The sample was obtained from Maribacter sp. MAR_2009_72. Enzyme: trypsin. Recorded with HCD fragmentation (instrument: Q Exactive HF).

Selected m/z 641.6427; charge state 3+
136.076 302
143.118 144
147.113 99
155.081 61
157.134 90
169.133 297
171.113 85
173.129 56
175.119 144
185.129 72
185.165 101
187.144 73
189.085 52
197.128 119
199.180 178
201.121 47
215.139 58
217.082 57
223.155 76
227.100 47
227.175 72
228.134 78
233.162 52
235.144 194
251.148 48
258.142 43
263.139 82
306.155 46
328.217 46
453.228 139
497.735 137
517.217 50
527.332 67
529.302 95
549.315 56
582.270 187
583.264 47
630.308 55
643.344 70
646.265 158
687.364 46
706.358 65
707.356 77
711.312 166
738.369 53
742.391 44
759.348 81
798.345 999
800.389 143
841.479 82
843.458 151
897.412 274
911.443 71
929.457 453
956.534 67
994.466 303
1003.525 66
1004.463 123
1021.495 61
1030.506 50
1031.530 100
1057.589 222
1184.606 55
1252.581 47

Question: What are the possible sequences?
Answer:
1. GLIKGESDEPVSEEFMR - almost certain, 99%

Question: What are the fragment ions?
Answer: a2 143.118, internal PV-CO 169.133, b2 171.113, y1 175.119, internal ES-CO 189.085, internal PV 197.128, internal ES 217.082, internal EP 227.100, y3 453.228, y8++ 497.735, y4 582.270, y5 711.312, y6 798.345, y7 897.412, b9-H2O 911.443, b9 929.457, y8 994.466
Another precursor seems to contribute: IITLTVNPAVDK (2+, m/z 642.38): y1 147.113, b2 227.175, y5 529.302, y6 643.344, y8 843.458, y10 1057.589